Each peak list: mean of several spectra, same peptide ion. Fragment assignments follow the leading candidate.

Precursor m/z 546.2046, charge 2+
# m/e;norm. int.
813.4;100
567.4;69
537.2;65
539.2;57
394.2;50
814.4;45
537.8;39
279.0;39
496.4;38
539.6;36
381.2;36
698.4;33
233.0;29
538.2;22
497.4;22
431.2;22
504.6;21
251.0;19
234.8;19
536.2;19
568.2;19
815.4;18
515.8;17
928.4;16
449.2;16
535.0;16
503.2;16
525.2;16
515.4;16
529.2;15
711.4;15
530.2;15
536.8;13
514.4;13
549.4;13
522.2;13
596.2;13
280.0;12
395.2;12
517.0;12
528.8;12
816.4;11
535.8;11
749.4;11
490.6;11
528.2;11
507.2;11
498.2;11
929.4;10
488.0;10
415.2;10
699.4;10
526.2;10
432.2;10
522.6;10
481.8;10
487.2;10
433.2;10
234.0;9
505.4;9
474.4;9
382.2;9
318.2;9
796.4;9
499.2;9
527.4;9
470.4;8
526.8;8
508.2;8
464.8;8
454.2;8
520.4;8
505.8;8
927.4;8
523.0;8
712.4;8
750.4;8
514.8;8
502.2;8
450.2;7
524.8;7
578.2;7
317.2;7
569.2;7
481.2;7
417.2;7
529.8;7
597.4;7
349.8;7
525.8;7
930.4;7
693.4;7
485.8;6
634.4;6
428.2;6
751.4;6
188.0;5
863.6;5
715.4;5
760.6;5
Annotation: 349.8 [y6²⁺], 381.2 [y3], 382.2 [y3+i], 394.2 [b3], 395.2 [b3+i], 464.8 [y8²⁺], 496.4 [y4], 507.2 [b4-H2O], 525.2 [b4], 537.2 [parent-H2O²⁺], 567.4 [y5], 578.2 [b5-H2O], 596.2 [b5], 693.4 [b6-H2O], 698.4 [y6], 699.4 [y6+i], 711.4 [b6], 712.4 [b6+i], 796.4 [y7-NH3], 813.4 [y7], 814.4 [y7+i], 927.4 [b8-H2O], 928.4 [y8], 929.4 [y8+i]
First choice: YDDMADSM(ox)K (confidence 0.99)
Modified residues: oxidation on M8
Formula: C43H66N10O19S2
Matched intensity: 38%
Residues whose order the peaks leave open: S7-K9

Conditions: Species of origin: Danio rerio. Fragmentation method: CID. Expect fragment mass errors of up to 0.5 m/z.